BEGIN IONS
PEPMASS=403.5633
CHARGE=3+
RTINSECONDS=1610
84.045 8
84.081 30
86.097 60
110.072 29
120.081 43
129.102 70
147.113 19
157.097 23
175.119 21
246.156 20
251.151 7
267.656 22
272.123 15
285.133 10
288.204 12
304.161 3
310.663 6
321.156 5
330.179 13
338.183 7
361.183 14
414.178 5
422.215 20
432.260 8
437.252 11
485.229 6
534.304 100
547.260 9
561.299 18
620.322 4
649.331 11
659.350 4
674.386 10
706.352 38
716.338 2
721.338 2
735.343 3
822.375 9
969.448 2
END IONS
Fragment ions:
* 84.045 = E-H2O immonium
* 84.081 = K-NH3 immonium
* 86.097 = L/I immonium
* 110.072 = H immonium
* 129.102 = y1-H2O
* 147.113 = y1
* 251.151 = b2
* 422.215 = b4
* 432.260 = y3
* 561.299 = y4
* 674.386 = y5
First choice: HLNGLLEERK
Confidence: 0.99
Other candidates: nothing close
PTMs: none
Formula: C52H89N17O16
Monoisotopic mass: 1207.6673 Da
Cleavages seen: 6 of 9
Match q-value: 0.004
Organism: Mus musculus
Further peaks fit a co-eluting peptide: VGDPVYR (2+), giving b2 157.097, y1 175.119, b3 272.123, y2 338.183, y3 437.252, y4 534.304, y5 649.331, y6 706.352

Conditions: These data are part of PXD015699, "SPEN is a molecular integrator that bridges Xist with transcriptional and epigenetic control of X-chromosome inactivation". Species sampled: Mus musculus. The sample: material: nuclear extract; extract: GFP-trap immunoprecipitate. Enzyme used for proteolysis: trypsin. Acquisition: HCD on Q Exactive HF-X.